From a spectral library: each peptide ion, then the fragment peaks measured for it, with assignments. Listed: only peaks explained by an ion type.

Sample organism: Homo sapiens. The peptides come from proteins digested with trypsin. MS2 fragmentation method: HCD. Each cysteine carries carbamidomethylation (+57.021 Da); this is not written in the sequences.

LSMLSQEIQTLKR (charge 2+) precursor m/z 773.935
173.129	9	a2
175.119	15	y1
201.124	42	b2
314.153	47	b3-H2O
517.349	18	y4
551.816	27	y9^2
608.357	27	y10^2
645.403	46	y5
673.880	43	y11^2
758.489	21	y6
887.526	47	y7
1015.587	24	y8
1102.615	100	y9
Certainty: 0.99

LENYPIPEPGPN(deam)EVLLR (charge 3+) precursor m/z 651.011
102.055	8	imm(E)
127.087	8	int. PG-CO
136.076	11	imm(Y)
155.081	14	int. PG
175.119	12	y1
183.149	15	int. PI-CO
199.107	19	int. PE-CO
199.180	6	int. LL-CO
211.144	10	int. PI
213.087	4	int. PN(deam)
215.139	8	a2
227.102	42	int. PE
227.176	4	int. LL
243.133	16	b2
244.092	2	int. EN
250.119	11	int. NY-CO
270.108	3	int. GPN(deam)
278.113	4	int. NY
288.202	4	y2
324.154	2	int. PEP
340.187	5	int. IPE
357.176	21	b3
367.160	11	int. PGPN(deam)
375.167	5	int. NYP
381.176	5	int. PEPG
389.146	3	int. ENY-H2O
401.288	5	y3
407.155	2	int. ENY
421.242	67	y7^2
437.242	6	int. PIPE
449.753	10	y8^2
488.247	2	int. NYPI
492.246	14	a4
498.280	100	y9^2
500.353	12	y4
520.239	11	b4
589.301	5	a5
600.265	5	b5-NH3
602.324	6	y11-H2O^2
611.324	8	y11^2
617.290	11	b5
629.398	33	y5
702.386	5	a6
713.351	6	b6-NH3
726.406	2	y6-H2O
730.380	11	b6
744.424	29	y6
841.476	34	y7
898.502	19	y8
928.477	4	a8
956.467	3	b8
995.552	37	y9
1106.575	4	y10-H2O
1221.652	7	y11
Certainty: 0.99

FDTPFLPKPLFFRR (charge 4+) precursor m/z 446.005
120.081	100	imm(F)
171.112	3	int. TP-CO
175.118	7	y1
181.097	2	int. TP-H2O
189.087	8	int. DT-CO
199.107	1	int. TP
217.081	3	int. DT
217.133	12	int. PF-CO
226.154	6	int. PK
235.107	8	a2
245.128	16	int. PF
263.102	6	b2
328.165	1	int. TPF-H2O
346.175	3	int. TPF
358.211	3	int. PFL
418.250	12	y6^2
473.286	7	y11^3
482.296	2	y7^2
522.312	1	y8-NH3^2
530.823	35	y8^2
587.365	13	y9^2
660.899	12	y10^2
700.911	1	y11-NH3^2
709.425	10	y11^2
818.465	2	y6-NH3
835.491	4	y6
Certainty: 0.99

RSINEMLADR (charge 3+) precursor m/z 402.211
112.088	3	imm(R-NH3)
157.109	3	y1-H2O
157.134	2	int. LA-CO
158.093	9	y1-NH3
175.120	49	y1
185.129	2	int. LA
187.072	2	int. AD
227.115	2	b2-NH3
237.639	3	y4^2
244.142	6	b2
273.120	10	y2-NH3
290.147	10	y2
292.147	5	b5-NH3^2
300.156	2	int. LAD
329.231	7	a3
343.173	2	y3-H2O
344.158	6	y3-NH3
357.225	14	b3
361.185	70	y3
443.274	6	a4
454.243	4	b4-NH3
457.243	5	y4-NH3
471.269	43	b4
474.269	100	y4
572.318	46	a5
582.301	3	b5-H2O
583.287	12	b5-NH3
600.313	97	b5
605.310	18	y5
703.354	8	a6
714.328	6	b6-NH3
716.341	3	y6-H2O
731.354	21	b6
734.357	4	y6
Certainty: 0.99

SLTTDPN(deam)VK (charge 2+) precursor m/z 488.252
129.102	19	y1-H2O
130.086	8	y1-NH3
147.112	12	y1
173.128	100	a2
185.091	8	int. DP-CO
187.144	2	int. LT-CO
201.123	21	b2
203.102	2	int. TT
213.086	13	int. DP
215.137	2	int. LT
217.081	1	int. TD
228.170	5	y2-H2O
229.154	1	y2-NH3
246.180	41	y2
284.159	2	b3-H2O
300.119	2	int. TTD-H2O
302.168	2	b3
312.154	7	int. PN(deam)V
318.129	2	int. TTD
328.113	6	int. DPN(deam)
440.249	3	y4-H2O
458.260	45	y4
500.235	6	b5-H2O
573.286	8	y5
674.335	7	y6
775.383	23	y7
Certainty: 0.99